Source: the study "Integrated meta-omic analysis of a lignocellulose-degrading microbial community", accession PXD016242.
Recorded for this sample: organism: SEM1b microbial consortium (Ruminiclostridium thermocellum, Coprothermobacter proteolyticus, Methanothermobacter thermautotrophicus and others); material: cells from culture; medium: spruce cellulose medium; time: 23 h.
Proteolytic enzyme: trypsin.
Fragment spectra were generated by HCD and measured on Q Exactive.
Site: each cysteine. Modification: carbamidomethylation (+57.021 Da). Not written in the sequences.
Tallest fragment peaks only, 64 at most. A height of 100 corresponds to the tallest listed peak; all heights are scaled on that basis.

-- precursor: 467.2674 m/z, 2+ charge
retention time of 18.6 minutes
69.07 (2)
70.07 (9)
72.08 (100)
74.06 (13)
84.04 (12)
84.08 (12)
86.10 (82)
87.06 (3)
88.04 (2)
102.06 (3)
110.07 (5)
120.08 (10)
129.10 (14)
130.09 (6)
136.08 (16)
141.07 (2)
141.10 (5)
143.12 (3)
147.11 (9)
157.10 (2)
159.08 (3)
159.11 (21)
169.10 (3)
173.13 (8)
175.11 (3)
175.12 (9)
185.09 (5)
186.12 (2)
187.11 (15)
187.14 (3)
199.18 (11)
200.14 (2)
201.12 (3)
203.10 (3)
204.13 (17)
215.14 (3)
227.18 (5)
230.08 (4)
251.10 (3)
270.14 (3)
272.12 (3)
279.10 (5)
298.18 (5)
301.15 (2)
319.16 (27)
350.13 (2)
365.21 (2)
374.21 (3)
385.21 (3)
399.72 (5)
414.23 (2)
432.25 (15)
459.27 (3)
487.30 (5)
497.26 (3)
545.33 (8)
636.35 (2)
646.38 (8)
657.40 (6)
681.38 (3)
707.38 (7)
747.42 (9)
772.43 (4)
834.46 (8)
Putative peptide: VSTTIIN[Deamidated]GK
Estimated probability: 99%
Mods: deamidation on N7
Chemical formula: C40H72N10O15
Calculated monoisotopic mass: 932.5179 Da
Intensity explained: 72%
Backbone bonds with an ion: 8 of 8
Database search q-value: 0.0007
Source protein: Amidohydrolase (Cthe_1777, A3DGB9)
Position in protein: 381-389
Organism: Acetivibrio thermocellus
Residues whose order the peaks leave open: none
Identified fragments: 72.08: Imm-V, 86.10: Imm-L/I, 319.16: y3, 159.11: a2, 204.13: y2, 432.25: y4, 187.11: b2, 129.10: y1-H2O, 74.06: Imm-T, 84.08: Imm-K-NH3, 199.18: internal II-CO, 147.11: y1, 747.42: y7, 834.46: y8, 646.38: y6, 545.33: y5, 130.09: y1-NH3, 185.09: internal TT-H2O, 227.18: internal II, 187.14: internal TI-CO, 270.14: b3-H2O, 169.10: b2-H2O, 374.21: y7++, 215.14: internal TI, 175.11: internal TT-CO, 203.10: internal TT, 186.12: y2-H2O, 365.21: y7-H2O++, 414.23: y4-H2O, 301.15: y3-H2O